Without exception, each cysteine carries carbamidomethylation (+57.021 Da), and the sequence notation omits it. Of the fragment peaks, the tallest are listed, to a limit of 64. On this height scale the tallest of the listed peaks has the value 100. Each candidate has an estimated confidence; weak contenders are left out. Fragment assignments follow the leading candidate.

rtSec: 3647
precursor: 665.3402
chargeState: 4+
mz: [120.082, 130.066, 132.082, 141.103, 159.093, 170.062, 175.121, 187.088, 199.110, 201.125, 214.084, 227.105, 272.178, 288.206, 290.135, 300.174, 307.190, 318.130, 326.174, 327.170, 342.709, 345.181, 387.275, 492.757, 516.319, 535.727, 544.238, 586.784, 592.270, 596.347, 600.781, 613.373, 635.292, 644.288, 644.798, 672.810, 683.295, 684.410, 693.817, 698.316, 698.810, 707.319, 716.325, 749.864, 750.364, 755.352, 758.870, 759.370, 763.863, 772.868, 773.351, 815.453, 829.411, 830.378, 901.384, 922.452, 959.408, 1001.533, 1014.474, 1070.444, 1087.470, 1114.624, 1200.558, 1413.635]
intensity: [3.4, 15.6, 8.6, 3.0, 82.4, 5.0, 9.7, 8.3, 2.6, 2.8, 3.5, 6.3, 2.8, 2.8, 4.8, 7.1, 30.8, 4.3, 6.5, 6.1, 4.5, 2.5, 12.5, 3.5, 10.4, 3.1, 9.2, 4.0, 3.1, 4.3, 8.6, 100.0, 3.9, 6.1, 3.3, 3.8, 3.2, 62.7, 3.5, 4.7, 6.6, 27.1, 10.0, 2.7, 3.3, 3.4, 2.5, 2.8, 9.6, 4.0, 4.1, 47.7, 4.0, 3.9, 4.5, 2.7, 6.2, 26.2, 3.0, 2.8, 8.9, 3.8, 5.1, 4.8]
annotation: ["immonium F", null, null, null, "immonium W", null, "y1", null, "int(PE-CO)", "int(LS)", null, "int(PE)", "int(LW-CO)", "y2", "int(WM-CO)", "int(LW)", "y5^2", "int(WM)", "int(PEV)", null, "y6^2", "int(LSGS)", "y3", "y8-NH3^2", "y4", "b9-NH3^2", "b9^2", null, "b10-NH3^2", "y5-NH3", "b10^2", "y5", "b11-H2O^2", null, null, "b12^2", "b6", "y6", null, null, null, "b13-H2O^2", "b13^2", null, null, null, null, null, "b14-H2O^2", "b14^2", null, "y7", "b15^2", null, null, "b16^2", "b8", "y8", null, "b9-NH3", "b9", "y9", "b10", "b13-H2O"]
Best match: WSGSHQFEQLSGSILWMAPEVIR (prob. 99%)
Calculated monoisotopic mass: 2657.3060 Da
Error: +9.6 ppm
Share of listed intensity explained: 84%
Backbone bonds with an ion: 15 of 22
From protein: Serine/threonine-protein kinase B-raf (BRAF, P15056)
Precursor neutral mass: 2657.332 Da
Residues the ladder does not order: W1-Q6, F7-E8, S11-G12

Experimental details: Species: Homo sapiens. enzyme=trypsin. Ions fragmented via HCD.